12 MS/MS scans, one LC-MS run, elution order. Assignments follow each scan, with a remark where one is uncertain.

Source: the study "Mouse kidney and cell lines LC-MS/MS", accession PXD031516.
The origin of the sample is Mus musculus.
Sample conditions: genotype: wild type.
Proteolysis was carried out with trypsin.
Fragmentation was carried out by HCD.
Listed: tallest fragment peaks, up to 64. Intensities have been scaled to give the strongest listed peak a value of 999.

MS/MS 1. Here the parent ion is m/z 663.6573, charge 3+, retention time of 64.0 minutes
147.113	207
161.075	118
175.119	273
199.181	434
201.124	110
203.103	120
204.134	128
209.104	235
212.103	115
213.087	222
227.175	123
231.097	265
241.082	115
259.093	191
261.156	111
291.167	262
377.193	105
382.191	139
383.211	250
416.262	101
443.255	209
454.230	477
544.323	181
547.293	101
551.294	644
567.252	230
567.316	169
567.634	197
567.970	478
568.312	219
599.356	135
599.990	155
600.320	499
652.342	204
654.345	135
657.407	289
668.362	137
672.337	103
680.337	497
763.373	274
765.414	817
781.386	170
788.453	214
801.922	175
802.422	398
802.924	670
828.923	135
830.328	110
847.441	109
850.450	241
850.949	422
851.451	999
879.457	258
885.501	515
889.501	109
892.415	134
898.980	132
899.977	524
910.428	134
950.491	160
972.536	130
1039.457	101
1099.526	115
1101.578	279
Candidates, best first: unassigned
Some peaks fit a peptide that may have been co-isolated: GKEDEGEEAASPMLQIQR (3+, m/z 663.32): y1 at 175.119; y3 at 416.262; y4 at 544.323; y5 at 657.407; y7 at 885.501; y8 at 972.536

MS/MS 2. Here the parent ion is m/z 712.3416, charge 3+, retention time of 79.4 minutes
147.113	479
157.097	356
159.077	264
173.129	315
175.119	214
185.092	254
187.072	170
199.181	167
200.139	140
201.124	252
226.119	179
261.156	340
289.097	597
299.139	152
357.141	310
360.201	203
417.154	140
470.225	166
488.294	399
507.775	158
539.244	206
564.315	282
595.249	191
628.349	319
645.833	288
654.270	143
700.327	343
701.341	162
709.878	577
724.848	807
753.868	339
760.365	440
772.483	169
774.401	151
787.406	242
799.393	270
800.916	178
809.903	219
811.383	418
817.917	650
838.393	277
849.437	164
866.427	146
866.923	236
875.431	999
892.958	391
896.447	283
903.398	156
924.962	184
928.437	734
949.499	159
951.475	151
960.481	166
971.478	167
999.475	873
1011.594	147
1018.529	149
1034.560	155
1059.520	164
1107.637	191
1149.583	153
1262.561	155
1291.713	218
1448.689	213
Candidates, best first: unidentified

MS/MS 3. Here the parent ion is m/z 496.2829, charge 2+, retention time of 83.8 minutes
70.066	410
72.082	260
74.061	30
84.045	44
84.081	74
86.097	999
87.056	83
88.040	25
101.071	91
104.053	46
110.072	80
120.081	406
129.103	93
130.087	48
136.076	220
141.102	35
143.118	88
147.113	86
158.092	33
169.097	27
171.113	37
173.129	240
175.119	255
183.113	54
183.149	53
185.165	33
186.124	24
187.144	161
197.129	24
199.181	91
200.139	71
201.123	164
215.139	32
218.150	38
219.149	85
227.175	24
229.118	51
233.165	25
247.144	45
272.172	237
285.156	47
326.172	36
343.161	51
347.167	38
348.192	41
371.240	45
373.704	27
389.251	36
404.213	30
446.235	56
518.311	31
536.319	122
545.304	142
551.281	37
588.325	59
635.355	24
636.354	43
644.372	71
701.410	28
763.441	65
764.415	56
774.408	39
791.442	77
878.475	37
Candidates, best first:
#1 SLFVVVGDR, fairly high, 90%
Source protein: RNA cytidine acetyltransferase (Nat10, Q8K224); Residues: 24-32
Peaks accounted for: imm(V) at 72.082; imm(L/I) at 86.097; imm(D) at 88.040; imm(F) at 120.081; y1-NH3 at 158.092; a2 at 173.129; y1 at 175.119; b2-H2O at 183.113; b2 at 201.123; FV-CO internal at 219.149; FV internal at 247.144; y3 at 347.167; b3 at 348.192; y4 at 446.235; y5 at 545.304; y6 at 644.372; y7-NH3 at 774.408; y7 at 791.442

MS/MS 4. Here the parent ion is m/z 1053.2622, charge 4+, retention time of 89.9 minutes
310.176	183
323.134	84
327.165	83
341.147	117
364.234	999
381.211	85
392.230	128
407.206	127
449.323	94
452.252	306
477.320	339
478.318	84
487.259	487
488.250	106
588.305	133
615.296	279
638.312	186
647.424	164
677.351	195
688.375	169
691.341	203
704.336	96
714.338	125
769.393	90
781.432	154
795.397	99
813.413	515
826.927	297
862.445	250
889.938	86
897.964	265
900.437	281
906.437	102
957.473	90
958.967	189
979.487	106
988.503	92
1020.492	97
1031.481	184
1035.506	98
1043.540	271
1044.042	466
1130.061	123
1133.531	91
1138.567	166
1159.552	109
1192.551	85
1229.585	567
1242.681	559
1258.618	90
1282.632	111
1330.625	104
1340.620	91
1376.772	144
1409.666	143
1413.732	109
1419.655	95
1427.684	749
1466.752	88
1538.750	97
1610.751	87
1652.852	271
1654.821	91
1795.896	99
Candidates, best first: no confident match

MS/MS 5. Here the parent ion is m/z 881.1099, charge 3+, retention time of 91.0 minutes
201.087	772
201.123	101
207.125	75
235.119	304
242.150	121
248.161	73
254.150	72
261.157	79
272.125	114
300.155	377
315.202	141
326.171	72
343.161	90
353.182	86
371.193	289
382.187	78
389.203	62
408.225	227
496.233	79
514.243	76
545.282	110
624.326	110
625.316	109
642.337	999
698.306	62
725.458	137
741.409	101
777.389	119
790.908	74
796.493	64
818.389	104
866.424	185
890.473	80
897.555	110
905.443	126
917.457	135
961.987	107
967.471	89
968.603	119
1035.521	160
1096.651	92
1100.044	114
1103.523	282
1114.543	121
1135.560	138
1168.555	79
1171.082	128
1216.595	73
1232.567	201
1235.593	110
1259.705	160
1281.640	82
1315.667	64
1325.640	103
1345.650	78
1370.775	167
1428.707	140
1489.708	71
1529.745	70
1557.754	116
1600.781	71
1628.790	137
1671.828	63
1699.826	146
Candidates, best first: no peptide assigned
Some peaks fit a peptide that may have been co-isolated: AEVAAEFLNDRVPNC(cam)NVVPHFNK (3+, m/z 880.77): b2 at 201.087; y2 at 261.157; b3 at 300.155; b4 at 371.193; y3 at 408.225; y4 at 545.282; y5 at 642.337; y6 at 741.409; y9 at 1114.543; b11 at 1216.595; b12 at 1315.667; y11 at 1325.640

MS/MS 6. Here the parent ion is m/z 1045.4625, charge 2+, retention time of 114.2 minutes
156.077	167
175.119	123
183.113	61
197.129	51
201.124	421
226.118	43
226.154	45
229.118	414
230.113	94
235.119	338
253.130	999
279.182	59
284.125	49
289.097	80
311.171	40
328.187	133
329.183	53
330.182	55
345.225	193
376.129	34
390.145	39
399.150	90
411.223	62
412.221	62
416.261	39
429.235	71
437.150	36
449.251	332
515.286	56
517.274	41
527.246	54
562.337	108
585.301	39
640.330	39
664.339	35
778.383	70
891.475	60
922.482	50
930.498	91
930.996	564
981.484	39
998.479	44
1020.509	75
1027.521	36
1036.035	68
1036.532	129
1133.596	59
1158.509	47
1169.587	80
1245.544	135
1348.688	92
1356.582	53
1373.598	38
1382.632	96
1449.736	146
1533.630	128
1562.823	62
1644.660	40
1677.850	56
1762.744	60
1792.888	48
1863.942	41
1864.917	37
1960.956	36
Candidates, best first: unknown

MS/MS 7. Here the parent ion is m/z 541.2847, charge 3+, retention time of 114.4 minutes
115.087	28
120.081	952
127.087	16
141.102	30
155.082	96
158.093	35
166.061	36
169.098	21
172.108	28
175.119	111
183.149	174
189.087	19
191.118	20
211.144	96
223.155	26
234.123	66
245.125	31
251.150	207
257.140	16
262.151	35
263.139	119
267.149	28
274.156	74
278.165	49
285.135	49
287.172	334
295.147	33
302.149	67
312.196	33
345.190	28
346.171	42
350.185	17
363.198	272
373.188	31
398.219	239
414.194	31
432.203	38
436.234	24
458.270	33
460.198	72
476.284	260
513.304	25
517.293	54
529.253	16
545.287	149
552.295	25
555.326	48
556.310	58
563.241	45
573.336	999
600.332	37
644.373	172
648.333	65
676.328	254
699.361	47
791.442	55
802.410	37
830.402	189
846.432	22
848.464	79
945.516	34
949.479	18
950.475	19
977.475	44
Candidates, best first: no peptide assigned

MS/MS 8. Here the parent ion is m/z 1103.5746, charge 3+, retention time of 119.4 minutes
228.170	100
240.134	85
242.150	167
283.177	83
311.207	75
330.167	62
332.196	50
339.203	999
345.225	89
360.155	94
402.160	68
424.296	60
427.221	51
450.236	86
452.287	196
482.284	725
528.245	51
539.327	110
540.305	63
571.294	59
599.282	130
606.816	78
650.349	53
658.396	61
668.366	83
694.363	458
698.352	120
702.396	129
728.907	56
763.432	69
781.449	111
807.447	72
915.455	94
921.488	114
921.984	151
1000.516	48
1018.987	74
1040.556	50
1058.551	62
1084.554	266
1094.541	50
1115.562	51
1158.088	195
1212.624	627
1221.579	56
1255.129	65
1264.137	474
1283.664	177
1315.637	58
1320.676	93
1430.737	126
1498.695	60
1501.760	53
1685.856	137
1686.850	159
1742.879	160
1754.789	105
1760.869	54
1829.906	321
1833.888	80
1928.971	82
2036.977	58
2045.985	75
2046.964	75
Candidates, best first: unknown

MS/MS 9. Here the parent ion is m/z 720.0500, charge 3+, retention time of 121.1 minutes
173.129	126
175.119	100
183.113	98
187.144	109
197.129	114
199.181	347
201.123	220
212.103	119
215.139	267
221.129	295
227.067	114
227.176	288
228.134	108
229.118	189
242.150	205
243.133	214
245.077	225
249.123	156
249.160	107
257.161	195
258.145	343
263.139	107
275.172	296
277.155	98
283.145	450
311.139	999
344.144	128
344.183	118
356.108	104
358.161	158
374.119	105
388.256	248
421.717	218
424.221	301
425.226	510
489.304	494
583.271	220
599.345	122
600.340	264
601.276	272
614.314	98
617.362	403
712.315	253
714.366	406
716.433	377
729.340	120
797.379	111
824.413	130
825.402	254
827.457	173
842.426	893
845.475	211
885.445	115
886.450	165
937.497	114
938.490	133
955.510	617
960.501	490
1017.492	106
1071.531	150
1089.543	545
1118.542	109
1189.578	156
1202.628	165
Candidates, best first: unassigned

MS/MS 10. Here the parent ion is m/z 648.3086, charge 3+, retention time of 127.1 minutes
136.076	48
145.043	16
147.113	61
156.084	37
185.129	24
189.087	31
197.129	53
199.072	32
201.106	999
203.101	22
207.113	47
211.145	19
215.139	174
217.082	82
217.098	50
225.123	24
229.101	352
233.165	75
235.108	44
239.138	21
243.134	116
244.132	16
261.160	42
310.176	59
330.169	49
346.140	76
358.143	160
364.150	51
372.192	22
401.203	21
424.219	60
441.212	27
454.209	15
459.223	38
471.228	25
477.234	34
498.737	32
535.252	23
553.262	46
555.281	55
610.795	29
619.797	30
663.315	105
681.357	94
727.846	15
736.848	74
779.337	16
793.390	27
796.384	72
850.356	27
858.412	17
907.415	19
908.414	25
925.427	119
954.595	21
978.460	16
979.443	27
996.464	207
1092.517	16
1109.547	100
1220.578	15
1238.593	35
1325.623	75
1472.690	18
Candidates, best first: unidentified

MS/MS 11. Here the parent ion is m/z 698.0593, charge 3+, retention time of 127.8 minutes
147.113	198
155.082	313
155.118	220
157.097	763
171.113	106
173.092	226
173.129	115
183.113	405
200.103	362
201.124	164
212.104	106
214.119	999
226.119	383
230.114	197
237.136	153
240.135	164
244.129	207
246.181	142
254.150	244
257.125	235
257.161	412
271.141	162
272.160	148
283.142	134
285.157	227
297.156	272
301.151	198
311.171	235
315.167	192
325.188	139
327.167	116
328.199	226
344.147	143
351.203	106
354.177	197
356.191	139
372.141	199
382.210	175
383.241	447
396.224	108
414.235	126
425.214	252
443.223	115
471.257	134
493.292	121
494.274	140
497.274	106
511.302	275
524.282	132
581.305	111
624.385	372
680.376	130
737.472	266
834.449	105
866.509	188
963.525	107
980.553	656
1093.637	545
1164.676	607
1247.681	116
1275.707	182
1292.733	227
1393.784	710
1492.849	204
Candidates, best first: unknown

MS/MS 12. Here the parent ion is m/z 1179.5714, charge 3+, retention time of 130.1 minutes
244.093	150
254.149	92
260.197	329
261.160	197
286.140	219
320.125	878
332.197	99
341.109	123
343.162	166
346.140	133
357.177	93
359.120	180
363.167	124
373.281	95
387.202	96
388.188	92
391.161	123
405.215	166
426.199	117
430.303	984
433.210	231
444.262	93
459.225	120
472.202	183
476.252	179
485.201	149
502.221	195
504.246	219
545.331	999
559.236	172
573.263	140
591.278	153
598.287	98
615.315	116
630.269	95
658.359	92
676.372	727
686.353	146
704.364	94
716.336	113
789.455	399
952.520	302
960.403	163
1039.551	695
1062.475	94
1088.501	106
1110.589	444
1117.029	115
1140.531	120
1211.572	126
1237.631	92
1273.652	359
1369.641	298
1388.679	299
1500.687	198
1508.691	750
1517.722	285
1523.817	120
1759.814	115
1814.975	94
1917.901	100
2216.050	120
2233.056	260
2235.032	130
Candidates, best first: none found